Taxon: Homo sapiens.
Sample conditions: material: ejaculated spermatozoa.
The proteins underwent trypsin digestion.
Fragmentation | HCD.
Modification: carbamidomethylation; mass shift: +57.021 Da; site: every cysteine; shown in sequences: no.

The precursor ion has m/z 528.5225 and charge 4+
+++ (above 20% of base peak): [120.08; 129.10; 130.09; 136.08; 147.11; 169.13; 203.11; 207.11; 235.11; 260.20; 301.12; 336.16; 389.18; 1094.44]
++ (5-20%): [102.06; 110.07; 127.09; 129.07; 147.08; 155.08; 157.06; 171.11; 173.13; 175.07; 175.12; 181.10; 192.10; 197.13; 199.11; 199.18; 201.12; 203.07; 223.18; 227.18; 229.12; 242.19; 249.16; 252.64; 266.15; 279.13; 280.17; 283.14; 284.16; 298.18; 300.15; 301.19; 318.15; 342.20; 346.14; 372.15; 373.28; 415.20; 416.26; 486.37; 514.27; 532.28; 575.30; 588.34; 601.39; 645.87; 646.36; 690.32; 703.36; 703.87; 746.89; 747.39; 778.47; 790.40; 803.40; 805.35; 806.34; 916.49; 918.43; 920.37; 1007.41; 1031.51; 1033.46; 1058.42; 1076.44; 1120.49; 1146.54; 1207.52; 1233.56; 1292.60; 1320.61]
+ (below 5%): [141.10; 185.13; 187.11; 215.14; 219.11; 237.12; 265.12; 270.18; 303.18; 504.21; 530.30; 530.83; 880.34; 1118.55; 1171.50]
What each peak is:
imm. F	120.08
y1-H2O+	129.10
y1-NH3+	130.09
imm. Y	136.08
int SS-CO	147.08
y1+	147.11
int SS-H2O	157.06
int PV-CO	169.13
int TP-CO	171.11
int SS	175.07
int TP-H2O	181.10
int VS	187.11
int PV	197.13
int TP	199.11
int LI-CO	199.18
int DL-CO	201.12
int SD	203.07
a2+	207.11
int LI	227.18
int DL	229.12
b2+	235.11
int YT-CO	237.12
y2-H2O+	242.19
y2+	260.20
int YT	265.12
int PVS-H2O	266.15
int TPV-H2O	280.17
int PVS	284.16
int TPV	298.18
b3-H2O+	318.15
b3+	336.16
int DLI	342.20
y3+	373.28
b4-H2O+	415.20
y4+	486.37
b5-H2O+	514.27
y9++	530.83
b5+	532.28
y10++	588.34
y5+	601.39
y13++	746.89
y13++ iso1	747.39
y14++	790.40
b11+	1207.52
Proposed sequence: AYTPVSSDDDRGFVDLIIK - 0.99
PTMs: none
Calculated monoisotopic mass: 2110.0582 Da
Precursor error: +1.3 ppm
From protein: NADH-cytochrome b5 reductase 2 (CYB5R2, Q6BCY4)
Protein positions: 68-86
Residues whose order the peaks leave open: A1-Y2, P4-V5, S7-D9, G12-V14